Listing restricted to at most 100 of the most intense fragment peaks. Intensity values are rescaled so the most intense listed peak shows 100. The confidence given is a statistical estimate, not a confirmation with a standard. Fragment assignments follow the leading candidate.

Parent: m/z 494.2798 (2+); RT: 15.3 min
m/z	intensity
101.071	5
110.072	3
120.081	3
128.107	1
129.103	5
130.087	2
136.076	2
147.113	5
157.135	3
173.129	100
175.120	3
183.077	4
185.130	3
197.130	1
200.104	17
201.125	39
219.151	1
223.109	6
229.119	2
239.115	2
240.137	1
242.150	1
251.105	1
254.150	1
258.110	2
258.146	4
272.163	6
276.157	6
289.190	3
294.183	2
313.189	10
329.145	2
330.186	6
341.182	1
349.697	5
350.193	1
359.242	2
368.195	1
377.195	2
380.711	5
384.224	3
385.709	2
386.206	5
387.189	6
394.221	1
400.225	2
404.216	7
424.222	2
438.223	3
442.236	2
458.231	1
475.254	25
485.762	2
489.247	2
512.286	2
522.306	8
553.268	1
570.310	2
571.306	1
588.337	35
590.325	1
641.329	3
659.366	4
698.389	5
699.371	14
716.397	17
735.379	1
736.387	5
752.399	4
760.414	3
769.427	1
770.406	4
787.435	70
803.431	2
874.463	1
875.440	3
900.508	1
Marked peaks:
| m/z | ion |
|---|---|
| 147.113 | y1 |
| 276.157 | y2 |
| 404.216 | y3 |
| 475.254 | y4 |
| 588.337 | y5 |
| 716.397 | y6 |
| 787.435 | y7 |
| 394.221 | y7²⁺ |
| 201.125 | b2 |
| 272.163 | b3 |
| 400.225 | b4 |
| 129.103 | y1-H2O |
| 130.087 | y1-NH3 |
| 258.146 | y2-H2O |
| 386.206 | y3-H2O |
| 387.189 | y3-NH3 |
| 458.231 | y4-NH3 |
| 571.306 | y5-NH3 |
| 698.389 | y6-H2O |
| 699.371 | y6-NH3 |
| 349.697 | y6-H2O²⁺ |
| 350.193 | y6-NH3²⁺ |
| 769.427 | y7-H2O |
| 770.406 | y7-NH3 |
| 385.709 | y7-NH3²⁺ |
| 254.150 | b3-H2O |
| 173.129 | a2 |
| 485.762 | precursor-NH3²⁺ |
| 157.135 | internal LA-CO |
| 185.130 | internal LA |
| 200.104 | internal AQ |
| 242.150 | internal QL |
| 258.110 | internal QE |
| 313.189 | internal LAQ |
| 329.145 | internal AQE |
| 384.224 | internal AQLA |
| 101.071 | Q immonium |
Assignment: SLAQLAQEK (very strong, 99%)
Modifications: none; Chemical formula: C42H74N12O15; Monoisotopic mass: 986.5397 Da; Precursor error: +5.4 ppm; Cleavages seen: 7 of 8; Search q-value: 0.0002; Taxon: Acididesulfobacillus acetoxydans; Measured neutral mass: 986.545 Da; Order not shown by the fragments: S1-L2

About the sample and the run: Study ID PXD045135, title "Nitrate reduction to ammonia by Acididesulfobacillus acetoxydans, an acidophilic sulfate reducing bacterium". The biological source of the sample is Acididesulfobacillus acetoxydans. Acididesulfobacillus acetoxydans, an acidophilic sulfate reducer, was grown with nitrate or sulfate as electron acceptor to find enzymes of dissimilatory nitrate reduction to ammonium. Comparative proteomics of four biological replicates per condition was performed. Proteins were cut into peptides with trypsin. MS instrument: Orbitrap Exploris 480 | fragmentation: HCD.